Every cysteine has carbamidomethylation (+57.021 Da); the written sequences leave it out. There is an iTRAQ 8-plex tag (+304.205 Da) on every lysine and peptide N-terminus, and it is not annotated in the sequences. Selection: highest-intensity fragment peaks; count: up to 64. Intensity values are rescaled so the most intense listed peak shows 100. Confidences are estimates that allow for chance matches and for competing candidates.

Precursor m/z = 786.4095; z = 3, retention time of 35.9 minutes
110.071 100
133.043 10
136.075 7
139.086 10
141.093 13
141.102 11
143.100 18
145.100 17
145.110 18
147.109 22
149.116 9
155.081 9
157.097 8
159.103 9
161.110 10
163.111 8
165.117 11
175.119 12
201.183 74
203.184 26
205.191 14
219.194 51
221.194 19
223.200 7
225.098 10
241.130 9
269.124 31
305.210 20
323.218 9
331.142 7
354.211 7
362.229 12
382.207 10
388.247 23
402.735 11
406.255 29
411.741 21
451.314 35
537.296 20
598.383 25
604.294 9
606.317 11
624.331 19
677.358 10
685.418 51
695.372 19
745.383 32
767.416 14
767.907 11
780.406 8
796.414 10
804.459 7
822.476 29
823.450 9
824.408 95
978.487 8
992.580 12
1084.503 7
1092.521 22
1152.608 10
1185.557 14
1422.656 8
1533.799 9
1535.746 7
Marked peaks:
mz,ion
451.314,y1 +K
598.383,y2 +F
685.418,y3 +S
822.476,y4 +H
411.741,y4^2+
992.580,y6 +GL
1152.608,y7 +C
1533.799,y11
767.416,y11^2+
406.255,b1 +T
537.296,b2 +M
624.331,b3 +S
695.372,b4 +A
824.408,b5 +E
978.487,b7 +PG
1092.521,b8 +N
1422.656,b11 +LCG
1535.746,b12 +L
804.459,y4-18
402.735,y4-18^2+
606.317,b3-18
677.358,b4-18
796.414,a5
780.406,parent-18^3+
155.081,internal-PG
225.098,internal-HS
269.124,internal-PGN
331.142,internal-LCG
382.207,internal-PGNL
110.071,imm H
133.043,imm C(cam)
305.210,tag ion
Plausible peptides: {"TMSAEPGNLCGLHSFK": "99%"}
Modified residues: only the fixed ones
Formula: C88[13C]14H165N27[15N]2O30S2
Monoisotopic mass: 2356.2129 Da
Intensity explained: 57%
Bond coverage: 14 of 15

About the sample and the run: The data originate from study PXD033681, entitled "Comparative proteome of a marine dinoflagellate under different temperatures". Sample source (organism): Prorocentrum donghaiense. Recorded for this sample: material: cells; medium: K medium in filtered seawater (30 psu); itraq mix: 19, 22, 25 and 28 °C, two biological replicates each. Proteins were proteolysed with trypsin. The mass spectrometer used was Q Exactive, with HCD as the fragmentation method.